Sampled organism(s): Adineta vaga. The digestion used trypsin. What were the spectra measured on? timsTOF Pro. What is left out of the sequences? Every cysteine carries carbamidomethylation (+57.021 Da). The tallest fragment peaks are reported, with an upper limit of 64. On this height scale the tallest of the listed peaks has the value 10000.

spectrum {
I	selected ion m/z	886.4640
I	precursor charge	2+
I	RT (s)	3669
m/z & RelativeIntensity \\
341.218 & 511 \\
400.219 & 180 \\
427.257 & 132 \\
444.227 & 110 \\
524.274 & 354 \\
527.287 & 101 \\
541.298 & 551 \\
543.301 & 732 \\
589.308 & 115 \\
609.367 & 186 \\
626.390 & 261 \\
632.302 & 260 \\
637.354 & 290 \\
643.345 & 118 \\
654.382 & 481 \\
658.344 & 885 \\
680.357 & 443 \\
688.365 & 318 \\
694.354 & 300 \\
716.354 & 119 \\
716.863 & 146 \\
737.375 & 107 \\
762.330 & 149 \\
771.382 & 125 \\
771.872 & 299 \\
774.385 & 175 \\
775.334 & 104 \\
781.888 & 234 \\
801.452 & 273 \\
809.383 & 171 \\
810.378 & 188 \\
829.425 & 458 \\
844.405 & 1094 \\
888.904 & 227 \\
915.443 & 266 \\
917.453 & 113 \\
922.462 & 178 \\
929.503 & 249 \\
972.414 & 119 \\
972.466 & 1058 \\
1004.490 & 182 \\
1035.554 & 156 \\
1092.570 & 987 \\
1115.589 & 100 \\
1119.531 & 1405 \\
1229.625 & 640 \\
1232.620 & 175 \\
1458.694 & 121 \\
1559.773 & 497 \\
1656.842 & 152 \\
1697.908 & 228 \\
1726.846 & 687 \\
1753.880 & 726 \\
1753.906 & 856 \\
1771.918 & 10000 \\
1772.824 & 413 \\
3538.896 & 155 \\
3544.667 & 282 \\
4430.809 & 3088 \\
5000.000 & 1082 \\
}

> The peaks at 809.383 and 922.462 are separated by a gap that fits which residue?
The interval measures 113.079 and matches leucine or isoleucine (L/I), residue mass 113.084.

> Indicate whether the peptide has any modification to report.
No, none to report.

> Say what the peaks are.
[(341.218, "b3"), (543.301, "b5"), (680.357, "b6"), (694.354, "y5"), (716.354, "y12 2+"), (737.375, "b7"), (771.382, "y13-H2O 2+"), (771.872, "y13-NH3 2+"), (809.383, "y6"), (922.462, "y7"), (1035.554, "y8"), (1092.570, "y9"), (1229.625, "y10"), (1559.773, "y13"), (1771.918, "p")]

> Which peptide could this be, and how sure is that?
LVQMAHGLLDEYNLR
Estimated probability: 99%
Probably co-isolated: ILAENIFGAGEPSEPTK (2+, m/z 886.96): b4 427.257, b5 541.298, b6 654.382, y6 658.344, b7 801.452, y8 844.405, y9 915.443, y10 972.466, y11 1119.531, y12 1232.620